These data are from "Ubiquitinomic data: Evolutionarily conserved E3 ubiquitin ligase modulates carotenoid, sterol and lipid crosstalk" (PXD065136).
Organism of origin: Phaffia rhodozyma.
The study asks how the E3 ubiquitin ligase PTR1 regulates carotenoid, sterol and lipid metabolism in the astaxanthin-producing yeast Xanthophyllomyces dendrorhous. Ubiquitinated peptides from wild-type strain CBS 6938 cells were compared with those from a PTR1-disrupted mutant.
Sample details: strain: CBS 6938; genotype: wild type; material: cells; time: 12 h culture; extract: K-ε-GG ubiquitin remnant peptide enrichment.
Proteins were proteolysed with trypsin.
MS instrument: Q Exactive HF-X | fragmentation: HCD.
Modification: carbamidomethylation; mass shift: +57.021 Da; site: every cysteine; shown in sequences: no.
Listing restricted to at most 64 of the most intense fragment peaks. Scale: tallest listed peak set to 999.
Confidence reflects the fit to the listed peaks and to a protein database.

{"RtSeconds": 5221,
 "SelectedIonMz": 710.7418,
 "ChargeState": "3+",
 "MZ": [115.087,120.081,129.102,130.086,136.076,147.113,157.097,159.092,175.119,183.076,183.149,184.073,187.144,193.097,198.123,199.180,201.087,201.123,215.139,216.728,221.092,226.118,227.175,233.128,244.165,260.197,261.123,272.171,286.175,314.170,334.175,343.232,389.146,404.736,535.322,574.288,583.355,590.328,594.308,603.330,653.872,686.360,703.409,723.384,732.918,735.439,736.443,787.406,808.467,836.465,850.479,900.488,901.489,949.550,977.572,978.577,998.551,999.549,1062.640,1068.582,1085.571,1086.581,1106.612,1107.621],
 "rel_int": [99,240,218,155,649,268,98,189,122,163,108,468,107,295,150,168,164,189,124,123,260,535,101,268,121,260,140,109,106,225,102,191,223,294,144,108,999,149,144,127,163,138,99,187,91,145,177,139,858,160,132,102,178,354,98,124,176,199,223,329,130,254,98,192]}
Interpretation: ILPEHIFVLPYPQPTIPR - almost certain, 99%
PTMs: none | Theoretical neutral mass: 2129.2037 Da | Mass error: -0.1 ppm | Intensity explained: 37% | Bonds covered: 10 of 17 | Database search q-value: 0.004 | From protein: Methylthioribulose-1-phosphate dehydratase (MDE1, A0A0F7SL87) | Position in protein: 67-84 | Taxon: Phaffia rhodozyma | Measured neutral mass: 2129.204 Da | Order taken from the database: P3-H5, P10-Y11, P12-Q13, P14-I16
Peak annotations: y5 583.355 | y7 808.467 | immonium Y 136.076 | b8 949.550 | y9 1068.582 | y7^2 404.736 | immonium F 120.081 | b9 1062.640 | internal-PEHIFV 723.384 | a2 199.180 | b5 590.328 | b7 850.479 | y1 175.119 | y2 272.171 | b2 227.175 | b6 703.409